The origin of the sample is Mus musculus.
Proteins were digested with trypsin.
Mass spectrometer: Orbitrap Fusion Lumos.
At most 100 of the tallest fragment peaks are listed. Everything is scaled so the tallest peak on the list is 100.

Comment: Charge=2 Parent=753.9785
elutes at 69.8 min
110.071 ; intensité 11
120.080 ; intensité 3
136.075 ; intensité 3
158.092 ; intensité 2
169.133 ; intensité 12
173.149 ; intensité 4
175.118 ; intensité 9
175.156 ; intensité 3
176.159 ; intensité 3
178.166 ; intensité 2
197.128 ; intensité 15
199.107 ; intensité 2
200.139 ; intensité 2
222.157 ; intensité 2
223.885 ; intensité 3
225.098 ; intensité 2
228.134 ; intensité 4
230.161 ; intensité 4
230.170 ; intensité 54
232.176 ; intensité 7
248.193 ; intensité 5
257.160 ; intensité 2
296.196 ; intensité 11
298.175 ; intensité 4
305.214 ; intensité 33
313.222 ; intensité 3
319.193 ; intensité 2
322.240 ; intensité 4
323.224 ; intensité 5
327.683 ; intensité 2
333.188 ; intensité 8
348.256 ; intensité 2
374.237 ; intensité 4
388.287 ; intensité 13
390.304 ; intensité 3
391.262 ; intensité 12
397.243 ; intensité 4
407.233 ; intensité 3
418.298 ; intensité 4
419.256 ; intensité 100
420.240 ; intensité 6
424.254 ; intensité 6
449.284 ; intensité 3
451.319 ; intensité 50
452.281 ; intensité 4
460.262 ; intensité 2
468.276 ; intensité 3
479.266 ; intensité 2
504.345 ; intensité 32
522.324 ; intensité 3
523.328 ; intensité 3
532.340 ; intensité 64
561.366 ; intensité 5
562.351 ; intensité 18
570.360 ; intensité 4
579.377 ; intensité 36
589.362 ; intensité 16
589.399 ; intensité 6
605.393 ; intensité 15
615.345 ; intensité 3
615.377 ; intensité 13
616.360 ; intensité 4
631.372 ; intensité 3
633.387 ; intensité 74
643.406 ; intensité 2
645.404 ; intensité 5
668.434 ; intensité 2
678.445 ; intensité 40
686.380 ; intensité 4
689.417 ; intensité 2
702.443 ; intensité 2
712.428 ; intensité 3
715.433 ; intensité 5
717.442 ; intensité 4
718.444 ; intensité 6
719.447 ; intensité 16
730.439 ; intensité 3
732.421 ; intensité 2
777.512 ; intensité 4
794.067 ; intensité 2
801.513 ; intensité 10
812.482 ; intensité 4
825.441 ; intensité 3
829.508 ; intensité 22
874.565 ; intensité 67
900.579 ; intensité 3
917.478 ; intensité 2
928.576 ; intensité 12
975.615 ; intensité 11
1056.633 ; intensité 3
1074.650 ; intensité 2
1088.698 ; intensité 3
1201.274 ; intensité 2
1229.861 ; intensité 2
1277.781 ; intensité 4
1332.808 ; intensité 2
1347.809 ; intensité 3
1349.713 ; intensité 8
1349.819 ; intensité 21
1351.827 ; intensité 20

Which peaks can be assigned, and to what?
451.319 is y1 +K[+304.2071], 579.377 is y2 +Q, 678.445 is y3 +V, 777.512 is y4 +V, 874.565 is y5 +P, 975.615 is y6 +T, 1088.698 is y7 +L, 419.256 is b1 +[+304.2071]-N, 532.340 is b2 +L, 633.387 is b3 +T, 730.439 is b4 +P, 829.508 is b5 +V, 928.576 is b6 +V, 1056.633 is b7 +Q, 561.366 is y2-H2O, 562.351 is y2-NH3, 615.377 is b3-H2O, 616.360 is b3-NH3, 712.428 is b4-H2O, 812.482 is b5-NH3, 391.262 is a1, 504.345 is a2, 605.393 is a3, 702.443 is a4, 801.513 is a5, 900.579 is a6, 169.133 is PV-CO internal, 197.128 is PV internal, 199.107 is TP internal, 200.139 is VQ-CO internal, 228.134 is VQ internal, 296.196 is PVV internal, 298.175 is TPV internal, 397.243 is TPVV internal, 424.254 is PVVQ internal, 305.214 is tag ion

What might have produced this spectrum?
[+304.2071]-NLTPVVQK[+304.2071], confident, 99%